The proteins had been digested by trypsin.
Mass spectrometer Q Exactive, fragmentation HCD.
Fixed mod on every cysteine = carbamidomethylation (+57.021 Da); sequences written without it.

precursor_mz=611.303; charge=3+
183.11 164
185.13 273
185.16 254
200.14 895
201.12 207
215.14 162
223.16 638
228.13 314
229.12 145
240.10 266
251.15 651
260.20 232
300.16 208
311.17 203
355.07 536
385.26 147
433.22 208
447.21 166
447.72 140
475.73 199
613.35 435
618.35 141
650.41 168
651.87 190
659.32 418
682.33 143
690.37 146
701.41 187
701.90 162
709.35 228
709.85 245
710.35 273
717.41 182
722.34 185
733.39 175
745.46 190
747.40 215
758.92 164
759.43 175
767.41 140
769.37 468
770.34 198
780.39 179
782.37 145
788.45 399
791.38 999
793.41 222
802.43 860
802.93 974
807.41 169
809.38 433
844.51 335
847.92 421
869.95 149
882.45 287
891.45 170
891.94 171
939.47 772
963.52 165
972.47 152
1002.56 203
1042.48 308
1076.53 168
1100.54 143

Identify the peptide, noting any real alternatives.
HLYTSGPHGLSSCFLR
Match probability: 99%

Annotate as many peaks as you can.
791.38 = y14 2+, 939.47 = y8, 251.15 = b2, 223.16 = a2, 769.37 = y6, 847.92 = y15 2+, 659.32 = b6, 882.45 = y7, 710.35 = y13 2+ isotope, 709.85 = y13 2+, 433.22 = y7-NH3 2+, 475.73 = b9 2+, 1076.53 = y9, 782.37 = y14-H2O 2+, 682.33 = y5

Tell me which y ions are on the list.
y5, y6, y7, y8, y9, y13, y14 and y15.

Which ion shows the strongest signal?
What appears at m/z 791.38 is y14 2+, namely the last 14 residues (YTSGPHGLSSCFLR), charge 2+.

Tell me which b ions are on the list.
b2, b6 and b9.

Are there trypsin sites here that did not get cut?
Missed sites: 0.